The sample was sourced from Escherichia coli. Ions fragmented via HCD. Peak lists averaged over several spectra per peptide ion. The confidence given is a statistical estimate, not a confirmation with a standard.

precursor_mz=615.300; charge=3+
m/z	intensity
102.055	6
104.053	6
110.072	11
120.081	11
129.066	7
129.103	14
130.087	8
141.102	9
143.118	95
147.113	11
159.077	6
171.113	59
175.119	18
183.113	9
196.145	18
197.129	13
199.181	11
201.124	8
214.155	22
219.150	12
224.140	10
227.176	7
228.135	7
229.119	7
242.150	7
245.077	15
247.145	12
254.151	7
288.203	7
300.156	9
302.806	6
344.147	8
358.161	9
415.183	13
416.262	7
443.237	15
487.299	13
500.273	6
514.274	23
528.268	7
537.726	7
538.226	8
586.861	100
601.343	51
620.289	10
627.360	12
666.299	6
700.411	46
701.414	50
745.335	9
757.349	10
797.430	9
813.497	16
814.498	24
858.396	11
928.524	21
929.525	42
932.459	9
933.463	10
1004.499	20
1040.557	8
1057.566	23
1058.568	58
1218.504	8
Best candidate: QIISAIDNMTHSEQEK (strong, 90%)
Mods: none
Peak labels: 102.055 [imm. E]; 104.053 [imm. M]; 110.072 [imm. H]; 129.103 [y1-H2O]; 130.087 [y1-NH3]; 147.113 [y1]; 214.155 [a2]; 224.140 [b2-H2O]; 242.150 [b2]; 620.289 [y5]; 666.299 [y11(2+)]; 745.335 [y13(2+)]; 757.349 [y6]; 858.396 [y7]; 1218.504 [y10]